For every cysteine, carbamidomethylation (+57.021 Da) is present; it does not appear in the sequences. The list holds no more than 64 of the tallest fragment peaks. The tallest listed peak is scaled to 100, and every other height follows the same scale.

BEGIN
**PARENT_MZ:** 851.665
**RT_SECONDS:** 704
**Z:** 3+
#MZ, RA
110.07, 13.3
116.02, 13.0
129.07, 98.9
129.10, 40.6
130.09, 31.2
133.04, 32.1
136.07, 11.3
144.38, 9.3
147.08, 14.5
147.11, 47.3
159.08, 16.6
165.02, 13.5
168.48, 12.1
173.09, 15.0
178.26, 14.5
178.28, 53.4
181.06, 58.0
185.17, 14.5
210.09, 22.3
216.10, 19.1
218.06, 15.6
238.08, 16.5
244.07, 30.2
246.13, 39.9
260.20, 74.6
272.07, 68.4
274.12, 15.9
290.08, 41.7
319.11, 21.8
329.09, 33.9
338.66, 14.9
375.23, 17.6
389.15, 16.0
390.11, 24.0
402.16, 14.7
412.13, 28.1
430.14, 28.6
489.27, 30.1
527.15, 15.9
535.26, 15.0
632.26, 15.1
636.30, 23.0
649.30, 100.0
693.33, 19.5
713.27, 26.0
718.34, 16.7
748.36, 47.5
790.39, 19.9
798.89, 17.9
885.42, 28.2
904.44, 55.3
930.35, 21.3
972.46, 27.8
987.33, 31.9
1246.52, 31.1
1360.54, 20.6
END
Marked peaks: {"y1": 147.11, "y2": 260.20, "y3": 375.23, "y4": 489.27, "y5": 649.30, "y6": 748.36, "y7": 885.42, "y8": 972.46, "y11": 1246.52, "b2": 290.08, "y1-18": 129.10, "y1-17": 130.09, "b2-18": 272.07, "b3-18": 329.09, "b4-18": 430.14, "a3": 319.11, "int(GT)": 159.08, "int(TN)": 216.10, "int(CG)": 218.06, "int(CL-28)": 246.13, "int(CL)": 274.12, "int(CLD)": 389.15, "int(CND)": 390.11, "int(GTNE)": 402.16, "immonium H": 110.07, "immonium C(cam)": 133.04}
Possible peptides:
1) ECGTNECLDNNGGCSHVCNDLK - 90%
PTMs: only the fixed ones
Chemical formula: C96H153N33O41S4
Monoisotopic mass: 2551.9785 Da
Backbone bonds with an ion: 10 of 21
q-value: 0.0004
Protein: Low-density lipoprotein receptor (LDLR, P01130)
Protein's organism: Homo sapiens
Measured neutral mass: 2551.973 Da
Order taken from the database: E1-C2, G3-N11, G12-C14

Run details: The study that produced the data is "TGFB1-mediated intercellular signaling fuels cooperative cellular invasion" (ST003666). The sample comes from Homo sapiens. Proteins were digested with trypsin. The instrument was Thermo Orbitrap Fusion Lumos Tribrid, and the fragmentation method was HCD.